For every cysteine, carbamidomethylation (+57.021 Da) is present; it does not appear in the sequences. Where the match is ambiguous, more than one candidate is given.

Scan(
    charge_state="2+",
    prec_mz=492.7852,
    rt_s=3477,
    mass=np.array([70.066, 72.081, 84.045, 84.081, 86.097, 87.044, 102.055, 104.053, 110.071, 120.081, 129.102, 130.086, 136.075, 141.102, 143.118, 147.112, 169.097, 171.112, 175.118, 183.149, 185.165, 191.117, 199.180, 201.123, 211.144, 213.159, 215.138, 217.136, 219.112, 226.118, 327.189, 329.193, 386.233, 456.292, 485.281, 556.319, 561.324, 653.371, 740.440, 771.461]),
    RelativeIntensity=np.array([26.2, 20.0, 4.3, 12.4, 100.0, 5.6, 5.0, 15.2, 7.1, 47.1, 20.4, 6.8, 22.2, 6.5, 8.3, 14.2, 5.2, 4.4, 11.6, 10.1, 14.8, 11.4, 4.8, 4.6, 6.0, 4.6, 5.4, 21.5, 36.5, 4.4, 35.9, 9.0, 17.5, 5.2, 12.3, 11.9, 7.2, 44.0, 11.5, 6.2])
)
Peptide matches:
  FALPAGVPGR (99%)
Monoisotopic mass: 983.5553 Da; Error: +0.6 ppm; Matched intensity: 63%; Backbone bonds with an ion: 6 of 9
Assigned peaks:
70.066: imm(P)
72.081: imm(V)
86.097: imm(L/I)
120.081: imm(F)
141.102: int PA-28
169.097: int PA
175.118: y(1)
183.149: int LP-28
191.117: a(2)
211.144: int LP
219.112: b(2)
226.118: int PAG
327.189: y(7)^2+
329.193: y(3)
485.281: y(5)
556.319: y(6)
653.371: y(7)

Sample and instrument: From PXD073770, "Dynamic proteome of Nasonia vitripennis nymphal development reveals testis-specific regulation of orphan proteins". The sample analysed here came from Nasonia vitripennis. Enzyme: trypsin. Tandem mass spectra were obtained on Q Exactive HF.